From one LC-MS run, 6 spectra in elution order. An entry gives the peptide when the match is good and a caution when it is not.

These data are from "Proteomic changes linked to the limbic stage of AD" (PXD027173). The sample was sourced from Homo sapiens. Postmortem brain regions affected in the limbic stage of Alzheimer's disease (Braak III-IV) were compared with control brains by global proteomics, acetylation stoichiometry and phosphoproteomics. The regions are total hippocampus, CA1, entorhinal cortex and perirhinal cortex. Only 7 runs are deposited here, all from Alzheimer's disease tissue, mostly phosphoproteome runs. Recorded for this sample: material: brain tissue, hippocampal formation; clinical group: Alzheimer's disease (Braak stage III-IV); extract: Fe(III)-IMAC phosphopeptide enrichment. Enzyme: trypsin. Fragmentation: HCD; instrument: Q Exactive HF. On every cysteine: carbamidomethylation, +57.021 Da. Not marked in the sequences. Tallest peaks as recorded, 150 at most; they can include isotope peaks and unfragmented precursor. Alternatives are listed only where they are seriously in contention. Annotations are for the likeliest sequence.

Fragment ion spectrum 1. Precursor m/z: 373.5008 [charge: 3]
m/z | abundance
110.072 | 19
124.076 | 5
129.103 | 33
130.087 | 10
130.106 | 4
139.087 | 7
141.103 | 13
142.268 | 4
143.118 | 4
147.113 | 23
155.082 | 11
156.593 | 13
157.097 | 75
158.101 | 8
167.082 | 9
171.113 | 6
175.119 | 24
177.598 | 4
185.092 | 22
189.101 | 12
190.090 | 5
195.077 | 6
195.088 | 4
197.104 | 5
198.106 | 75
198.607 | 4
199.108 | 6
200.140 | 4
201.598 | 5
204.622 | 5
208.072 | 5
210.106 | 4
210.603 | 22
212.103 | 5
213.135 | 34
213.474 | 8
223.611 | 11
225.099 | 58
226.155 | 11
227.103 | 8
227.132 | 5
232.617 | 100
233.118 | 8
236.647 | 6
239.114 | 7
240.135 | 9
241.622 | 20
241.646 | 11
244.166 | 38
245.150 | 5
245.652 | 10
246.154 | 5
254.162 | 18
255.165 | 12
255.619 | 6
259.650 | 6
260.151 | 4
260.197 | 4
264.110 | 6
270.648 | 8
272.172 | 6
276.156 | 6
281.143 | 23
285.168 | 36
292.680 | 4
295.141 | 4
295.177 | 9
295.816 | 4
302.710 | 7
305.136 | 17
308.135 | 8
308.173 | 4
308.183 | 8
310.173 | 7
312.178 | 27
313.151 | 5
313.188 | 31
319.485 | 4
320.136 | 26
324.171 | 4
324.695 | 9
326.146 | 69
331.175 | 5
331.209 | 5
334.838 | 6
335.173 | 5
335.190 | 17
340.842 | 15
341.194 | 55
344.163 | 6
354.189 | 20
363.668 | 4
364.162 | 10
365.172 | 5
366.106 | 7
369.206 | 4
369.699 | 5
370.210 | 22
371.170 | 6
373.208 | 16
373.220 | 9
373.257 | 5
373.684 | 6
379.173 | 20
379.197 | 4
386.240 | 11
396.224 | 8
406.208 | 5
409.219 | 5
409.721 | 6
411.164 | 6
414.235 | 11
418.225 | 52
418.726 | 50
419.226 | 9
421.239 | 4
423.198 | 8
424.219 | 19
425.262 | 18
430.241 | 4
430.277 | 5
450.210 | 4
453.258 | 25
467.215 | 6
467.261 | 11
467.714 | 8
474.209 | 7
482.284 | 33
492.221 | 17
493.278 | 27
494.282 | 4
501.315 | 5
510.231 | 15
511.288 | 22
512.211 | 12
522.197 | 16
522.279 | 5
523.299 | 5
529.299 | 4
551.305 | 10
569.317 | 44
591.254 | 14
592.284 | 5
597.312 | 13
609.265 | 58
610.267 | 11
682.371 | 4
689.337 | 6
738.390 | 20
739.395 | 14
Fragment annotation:
y(1) +K: 147.113
y(2) +P: 244.166
y(3) +S(+79.97): 411.164
y(4) +T: 512.211
y(5) +P: 609.265
y(5)^2: 305.136
b(2) +SH: 225.099
b(3) +T: 326.146
b(4) +P: 423.198
b(4)^2: 212.103
b(5) +S: 510.231
b(5)^2: 255.619
y(1)-H2O: 129.103
y(1)-NH3: 130.087
y(2)-H2O: 226.155
y(3)-H3PO4: 313.188
y(3)-H3PO4^2: 157.097
y(4)-H3PO4: 414.235
y(5)-H3PO4: 511.288
y(5)-H2O: 591.254
b(3)-H2O: 308.135
b(5)-H2O: 492.221
b(6)-H2O^2: 295.141
a(2): 197.104
prec-H3PO4^3: 340.842
int(PTS(+79.97)): 366.106
Imm-H: 110.072
y(1)-H2O+i: 130.106
y(5)+i: 610.267
Best hit: SHTPSPTS(+79.97)PK (confidence 0.99)
Calculated monoisotopic mass: 1117.4805 Da; Protein: Adenylyl cyclase-associated protein 2 (CAP2, P40123)

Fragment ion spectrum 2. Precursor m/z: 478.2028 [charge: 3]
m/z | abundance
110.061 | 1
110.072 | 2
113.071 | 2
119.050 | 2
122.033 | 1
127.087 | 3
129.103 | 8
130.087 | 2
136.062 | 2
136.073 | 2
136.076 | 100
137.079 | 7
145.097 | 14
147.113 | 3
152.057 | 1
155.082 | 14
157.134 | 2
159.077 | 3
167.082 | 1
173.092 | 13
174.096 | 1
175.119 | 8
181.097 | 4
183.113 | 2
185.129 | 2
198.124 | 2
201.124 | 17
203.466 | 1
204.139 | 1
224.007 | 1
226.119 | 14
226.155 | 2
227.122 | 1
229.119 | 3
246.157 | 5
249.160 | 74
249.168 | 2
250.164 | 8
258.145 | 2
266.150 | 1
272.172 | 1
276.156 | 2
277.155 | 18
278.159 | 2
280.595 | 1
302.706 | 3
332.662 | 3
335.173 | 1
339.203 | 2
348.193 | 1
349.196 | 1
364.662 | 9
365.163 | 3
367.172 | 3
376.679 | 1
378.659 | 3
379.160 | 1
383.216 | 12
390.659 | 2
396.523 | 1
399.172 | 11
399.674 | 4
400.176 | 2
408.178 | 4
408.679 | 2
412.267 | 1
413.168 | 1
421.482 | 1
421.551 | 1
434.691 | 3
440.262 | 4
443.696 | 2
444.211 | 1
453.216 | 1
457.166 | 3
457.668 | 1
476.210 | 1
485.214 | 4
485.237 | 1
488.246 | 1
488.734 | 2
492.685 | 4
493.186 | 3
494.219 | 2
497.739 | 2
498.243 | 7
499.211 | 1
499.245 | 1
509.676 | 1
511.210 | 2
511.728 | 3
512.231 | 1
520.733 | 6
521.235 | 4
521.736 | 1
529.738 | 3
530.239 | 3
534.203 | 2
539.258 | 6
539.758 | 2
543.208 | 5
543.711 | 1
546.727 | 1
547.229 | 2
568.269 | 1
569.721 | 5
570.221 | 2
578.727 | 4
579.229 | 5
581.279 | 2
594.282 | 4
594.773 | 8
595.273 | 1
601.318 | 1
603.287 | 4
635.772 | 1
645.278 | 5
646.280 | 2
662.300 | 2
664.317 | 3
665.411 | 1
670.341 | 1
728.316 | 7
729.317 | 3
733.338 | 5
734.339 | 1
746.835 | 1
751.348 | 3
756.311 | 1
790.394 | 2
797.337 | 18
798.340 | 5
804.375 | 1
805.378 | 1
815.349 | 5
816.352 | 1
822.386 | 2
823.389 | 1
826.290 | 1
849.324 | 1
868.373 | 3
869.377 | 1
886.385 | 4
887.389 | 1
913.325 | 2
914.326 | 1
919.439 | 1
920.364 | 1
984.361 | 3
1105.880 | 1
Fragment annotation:
y(1) +R: 175.119
y(2) +A: 246.157
y(3) +H: 383.216
y(4) +D: 498.243
y(5) +M(+15.99): 645.278
y(6) +T(+79.97): 826.290
y(7) +S: 913.325
y(7)^2: 457.166
y(8) +A: 984.361
y(8)^2: 492.685
y(9)^2 +T: 543.208
y(10)^2 +A: 578.727
b(2) +YL: 277.155
b(3) +A: 348.193
y(5)-CH4SO: 581.279
y(6)-H3PO4: 728.316
y(6)-H3PO4^2: 364.662
y(7)-H3PO4: 815.349
y(7)-CH4SO: 849.324
y(7)-H3PO4^2: 408.178
y(8)-H3PO4: 886.385
y(8)-CH4SO: 920.364
y(8)-H3PO4^2: 443.696
y(9)-H3PO4^2: 494.219
y(9)-CH4SO^2: 511.210
y(9)-H2O^2: 534.203
y(10)-H3PO4^2: 529.738
y(10)-CH4SO^2: 546.727
y(10)-H2O^2: 569.721
a(2): 249.160
int(AT-CO): 145.097
int(AT-H2O): 155.082
int(LA-CO): 157.134
int(AS): 159.077
int(AT): 173.092
int(LA): 185.129
Imm-H: 110.072
Imm-Y: 136.076
Imm-Y+i: 137.079
int(AT)+i: 174.096
a(2)+i: 250.164
b(2)+i: 278.159
y(6)-H3PO4^2+i: 365.163
y(7)-H3PO4^2+i: 408.679
y(7)^2+i: 457.668
y(8)^2+i: 493.186
y(4)+i: 499.245
y(10)-H3PO4^2+i: 530.239
y(9)^2+i: 543.711
y(10)-CH4SO^2+i: 547.229
y(10)-H2O^2+i: 570.221
y(10)^2+i: 579.229
y(5)+i: 646.280
y(6)-H3PO4+i: 729.317
y(7)-H3PO4+i: 816.352
y(8)-H3PO4+i: 887.389
y(7)+i: 914.326
Best hit: YLATAST(+79.97)M(+15.99)DHAR (confidence 0.95)
Calculated monoisotopic mass: 1431.5854 Da; Protein: Myelin basic protein (MBP, P02686)

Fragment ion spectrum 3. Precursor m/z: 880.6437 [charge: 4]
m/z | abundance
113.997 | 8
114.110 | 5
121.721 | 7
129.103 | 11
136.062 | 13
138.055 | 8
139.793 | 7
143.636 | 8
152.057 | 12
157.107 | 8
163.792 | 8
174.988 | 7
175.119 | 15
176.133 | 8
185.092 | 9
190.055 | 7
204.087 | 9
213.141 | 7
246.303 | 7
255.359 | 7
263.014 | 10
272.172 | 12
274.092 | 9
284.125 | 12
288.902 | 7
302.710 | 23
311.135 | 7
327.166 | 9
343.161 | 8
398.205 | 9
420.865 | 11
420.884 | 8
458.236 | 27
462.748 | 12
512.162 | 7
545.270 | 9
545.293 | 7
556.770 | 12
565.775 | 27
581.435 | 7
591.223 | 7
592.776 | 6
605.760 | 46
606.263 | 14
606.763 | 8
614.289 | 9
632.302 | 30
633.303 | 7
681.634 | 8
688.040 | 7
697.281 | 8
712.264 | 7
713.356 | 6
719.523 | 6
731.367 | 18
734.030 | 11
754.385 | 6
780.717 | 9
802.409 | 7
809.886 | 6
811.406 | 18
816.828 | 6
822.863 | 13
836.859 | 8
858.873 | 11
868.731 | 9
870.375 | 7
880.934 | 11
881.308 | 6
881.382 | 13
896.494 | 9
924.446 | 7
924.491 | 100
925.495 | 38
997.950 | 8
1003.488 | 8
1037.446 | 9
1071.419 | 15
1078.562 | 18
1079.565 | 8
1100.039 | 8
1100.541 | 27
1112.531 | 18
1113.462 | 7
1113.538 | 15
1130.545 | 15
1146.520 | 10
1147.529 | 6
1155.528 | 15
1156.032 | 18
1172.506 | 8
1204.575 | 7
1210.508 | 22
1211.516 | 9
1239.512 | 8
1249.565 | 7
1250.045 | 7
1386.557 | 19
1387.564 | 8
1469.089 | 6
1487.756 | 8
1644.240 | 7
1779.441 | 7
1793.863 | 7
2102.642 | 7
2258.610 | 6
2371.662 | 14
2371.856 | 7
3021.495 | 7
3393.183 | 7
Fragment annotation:
y(1) +R: 175.119
y(4) +PGE: 458.236
y(5) +S: 545.270
y(6) +S: 632.302
y(7) +V: 731.367
y(8) +A: 802.409
y(11) +SGS(+79.97): 1113.462
y(12) +P: 1210.508
y(12)^2: 605.760
b(8): 754.385
b(9) +G: 811.406
b(10) +L: 924.491
b(10)^2: 462.748
b(12) +PG: 1078.562
b(22)^2: 997.950
b(25)^2 +VSE: 1155.528
y(1)-H2O: 157.107
y(6)-H2O: 614.289
y(7)-H2O: 713.356
y(12)-H3PO4: 1112.531
y(12)-H3PO4^2: 556.770
y(25)-H3PO4^2: 1172.506
b(25)-H2O^2: 1146.520
a(10): 896.494
int(PS): 185.092
int(PDA): 284.125
int(DAVG): 343.161
y(12)^2+i: 606.263
y(12)^2+2i: 606.763
y(6)+i: 633.303
b(10)+i: 925.495
b(12)+i: 1079.565
y(12)-H3PO4+i: 1113.538
b(25)^2+i: 1156.032
y(12)+i: 1211.516
Best hit: SAGRPDAVGLPGPGGSEDTASDVSEPSGS(+79.97)AVSSPGER (confidence 0.65); or SAGRPDAVGLPGPGGSEDTASDVSEPS(+79.97)GSAVSSPGER (confidence 0.20)
Localization is not certain.
Protein: Isoform LCRMP-1 of Dihydropyrimidinase-related protein 1 (CRMP1, Q14194-2)

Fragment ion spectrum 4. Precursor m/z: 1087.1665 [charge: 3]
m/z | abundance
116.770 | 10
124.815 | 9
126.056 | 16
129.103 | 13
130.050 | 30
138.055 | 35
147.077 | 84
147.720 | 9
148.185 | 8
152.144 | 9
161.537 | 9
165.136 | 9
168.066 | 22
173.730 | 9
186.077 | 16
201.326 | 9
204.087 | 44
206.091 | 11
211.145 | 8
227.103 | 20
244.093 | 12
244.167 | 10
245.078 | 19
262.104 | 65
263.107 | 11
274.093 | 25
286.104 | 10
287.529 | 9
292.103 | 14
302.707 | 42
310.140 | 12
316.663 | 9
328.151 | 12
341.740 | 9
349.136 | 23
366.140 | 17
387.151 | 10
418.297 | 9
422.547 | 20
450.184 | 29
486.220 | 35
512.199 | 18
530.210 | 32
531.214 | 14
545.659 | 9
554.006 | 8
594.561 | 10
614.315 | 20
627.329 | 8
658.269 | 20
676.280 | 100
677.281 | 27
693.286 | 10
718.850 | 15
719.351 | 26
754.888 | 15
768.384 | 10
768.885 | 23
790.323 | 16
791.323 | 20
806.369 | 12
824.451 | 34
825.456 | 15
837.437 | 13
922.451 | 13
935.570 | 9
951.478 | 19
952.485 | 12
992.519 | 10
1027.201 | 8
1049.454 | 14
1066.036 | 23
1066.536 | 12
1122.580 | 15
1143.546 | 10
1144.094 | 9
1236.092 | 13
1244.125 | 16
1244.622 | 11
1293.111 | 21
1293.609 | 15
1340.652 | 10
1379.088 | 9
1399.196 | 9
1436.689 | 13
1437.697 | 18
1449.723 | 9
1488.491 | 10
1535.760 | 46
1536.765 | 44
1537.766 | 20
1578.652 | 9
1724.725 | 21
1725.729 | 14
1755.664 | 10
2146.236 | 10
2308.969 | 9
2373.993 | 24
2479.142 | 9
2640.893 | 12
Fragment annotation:
y(1) +Q: 147.077
y(2) +D: 262.104
y(3) +S: 349.136
y(4) +T: 450.184
y(6) +PE: 676.280
y(7) +N: 790.323
y(15): 1724.725
b(4): 387.151
b(5) +V: 486.220
b(6) +K: 614.315
b(8) +PL: 824.451
b(14): 1436.689
b(14)^2: 718.850
b(15) +V: 1535.760
b(15)^2: 768.384
y(1)-NH3: 130.050
y(2)-H2O: 244.093
y(2)-NH3: 245.078
y(6)-H2O: 658.269
b(19)-H3PO4^2: 951.478
int(PET-H2O): 310.140
int(PET): 328.151
int(PETSD): 530.210
int(PLSS(+79.97)VE): 693.286
y(2)+i: 263.107
int(PETSD)+i: 531.214
y(6)+i: 677.281
b(14)^2+i: 719.351
b(8)+i: 825.456
b(14)+i: 1437.697
b(15)+i: 1536.765
b(15)+2i: 1537.766
y(15)+i: 1725.729
Best hit: SPSDVKPLPSPDTDVPLSS(+79.97)VEIENPETSDQ (confidence 0.45); or SPSDVKPLPSPDTDVPLS(+79.97)SVEIENPETSDQ (confidence 0.45)
Localization is not certain.
Protein: Glycophorin-A (GYPA, P02724)

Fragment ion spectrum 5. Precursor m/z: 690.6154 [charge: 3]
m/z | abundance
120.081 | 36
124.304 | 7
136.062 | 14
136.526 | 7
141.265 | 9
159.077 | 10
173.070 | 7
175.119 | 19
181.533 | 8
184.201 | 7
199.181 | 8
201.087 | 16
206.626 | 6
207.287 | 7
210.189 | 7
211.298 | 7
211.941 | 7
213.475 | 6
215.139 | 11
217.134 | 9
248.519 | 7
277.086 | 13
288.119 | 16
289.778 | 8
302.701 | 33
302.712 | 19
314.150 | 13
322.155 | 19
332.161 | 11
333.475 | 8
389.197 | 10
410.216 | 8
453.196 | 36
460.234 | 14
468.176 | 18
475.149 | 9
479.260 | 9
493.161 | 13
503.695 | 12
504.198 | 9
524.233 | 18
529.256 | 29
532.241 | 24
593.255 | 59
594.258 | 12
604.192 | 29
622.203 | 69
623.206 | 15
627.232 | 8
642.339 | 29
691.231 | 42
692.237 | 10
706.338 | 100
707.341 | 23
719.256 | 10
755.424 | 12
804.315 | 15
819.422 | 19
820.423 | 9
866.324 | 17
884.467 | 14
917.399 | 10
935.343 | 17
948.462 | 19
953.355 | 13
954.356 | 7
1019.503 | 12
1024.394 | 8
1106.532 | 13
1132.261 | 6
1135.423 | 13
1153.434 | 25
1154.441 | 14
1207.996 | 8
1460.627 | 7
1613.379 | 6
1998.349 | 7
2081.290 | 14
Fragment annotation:
y(1) +R: 175.119
y(2) +M(+15.99): 322.155
y(3) +M: 453.196
y(4) +A: 524.233
y(6) +LS(+79.97): 804.315
y(7) +L: 917.399
b(2) +M(+15.99)E: 277.086
b(4) +DT: 493.161
b(5) +E: 622.203
b(6) +P: 719.256
b(7) +F: 866.324
b(8) +S: 953.355
b(9) +A: 1024.394
b(10) +E: 1153.434
y(3)-CH4SO: 389.197
y(4)-CH4SO: 460.234
y(5)-H3PO4: 593.255
y(5)-CH4SO: 627.232
y(6)-H3PO4: 706.338
y(7)-H3PO4: 819.422
y(7)-H3PO4^2: 410.216
y(8)-H3PO4: 948.462
y(9)-H3PO4: 1019.503
y(10)-H3PO4: 1106.532
b(4)-H2O: 475.149
b(5)-H2O: 604.192
b(8)-H2O: 935.343
b(10)-H2O: 1135.423
int(SA): 159.077
int(AE): 201.087
int(SAE): 288.119
int(PFS-H2O): 314.150
int(PFS): 332.161
int(PFSAE): 532.241
Imm-F: 120.081
y(5)-H3PO4+i: 594.258
b(5)+i: 623.206
y(6)-H3PO4+i: 707.341
y(7)-H3PO4+i: 820.423
b(8)+i: 954.356
b(10)+i: 1154.441
Best hit: M(+15.99)EDTEPFSAELLS(+79.97)AMM(+15.99)R (confidence 0.95)
Calculated monoisotopic mass: 2068.8193 Da; Protein: Guanine nucleotide-binding protein G(o) subunit alpha (GNAO1, P09471)

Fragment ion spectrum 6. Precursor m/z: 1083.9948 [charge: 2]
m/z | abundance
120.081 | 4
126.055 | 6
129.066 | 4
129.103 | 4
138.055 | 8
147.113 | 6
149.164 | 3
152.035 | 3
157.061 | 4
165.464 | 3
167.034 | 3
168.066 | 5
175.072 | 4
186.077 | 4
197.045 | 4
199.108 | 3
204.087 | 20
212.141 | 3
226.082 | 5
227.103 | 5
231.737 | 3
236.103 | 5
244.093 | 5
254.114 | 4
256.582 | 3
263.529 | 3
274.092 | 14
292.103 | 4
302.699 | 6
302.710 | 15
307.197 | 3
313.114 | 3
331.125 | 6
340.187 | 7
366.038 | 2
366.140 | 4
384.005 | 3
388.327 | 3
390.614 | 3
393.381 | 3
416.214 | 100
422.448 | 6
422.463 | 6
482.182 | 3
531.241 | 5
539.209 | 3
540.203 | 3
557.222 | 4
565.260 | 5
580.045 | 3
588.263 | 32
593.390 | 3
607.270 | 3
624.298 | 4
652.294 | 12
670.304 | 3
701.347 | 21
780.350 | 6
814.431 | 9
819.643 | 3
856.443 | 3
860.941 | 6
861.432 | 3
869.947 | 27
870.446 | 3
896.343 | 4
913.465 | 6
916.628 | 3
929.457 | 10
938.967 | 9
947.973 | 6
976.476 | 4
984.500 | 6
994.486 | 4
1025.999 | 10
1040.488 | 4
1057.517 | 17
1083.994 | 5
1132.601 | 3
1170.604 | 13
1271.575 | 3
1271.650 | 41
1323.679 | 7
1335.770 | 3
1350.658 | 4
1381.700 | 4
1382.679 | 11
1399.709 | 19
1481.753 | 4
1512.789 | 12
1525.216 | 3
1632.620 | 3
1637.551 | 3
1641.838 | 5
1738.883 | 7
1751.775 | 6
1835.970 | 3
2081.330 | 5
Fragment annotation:
y(1) +K: 147.113
y(4) +PGD: 416.214
y(5) +D: 531.241
y(6) +G: 588.263
y(7) +L: 701.347
y(8) +I: 814.431
y(9) +D: 929.457
y(10) +Q: 1057.517
y(11) +L: 1170.604
y(12) +T: 1271.650
y(13) +Q: 1399.709
y(14) +L: 1512.789
y(15) +E: 1641.838
y(16) +P: 1738.883
y(16)^2: 869.947
y(17)^2 +S: 913.465
y(19)^2 +SS(+79.97): 1040.488
b(2) +SS: 175.072
b(8): 896.343
b(16): 1751.775
y(1)-H2O: 129.103
y(13)-H2O: 1381.700
y(13)-NH3: 1382.679
y(16)-H2O^2: 860.941
y(16)-NH3^2: 861.432
y(18)-H3PO4^2: 947.973
b(2)-H2O: 157.061
b(3)-H3PO4: 244.093
b(4)-H3PO4: 331.125
b(6)-H3PO4: 557.222
b(7)-H3PO4: 670.304
b(14)-H3PO4: 1481.753
prec^2: 1083.994
int(PE-CO): 199.108
int(PE): 227.103
int(PEL): 340.187
y(16)^2+i: 870.446
Best hit: SSS(+79.97)SPELQTLQDILGDPGDK (confidence 0.60); or SSSS(+79.97)PELQTLQDILGDPGDK (confidence 0.20); or S(+79.97)SSSPELQTLQDILGDPGDK (confidence 0.15)
Localization is not certain.
Protein: Tuberin (TSC2, P49815)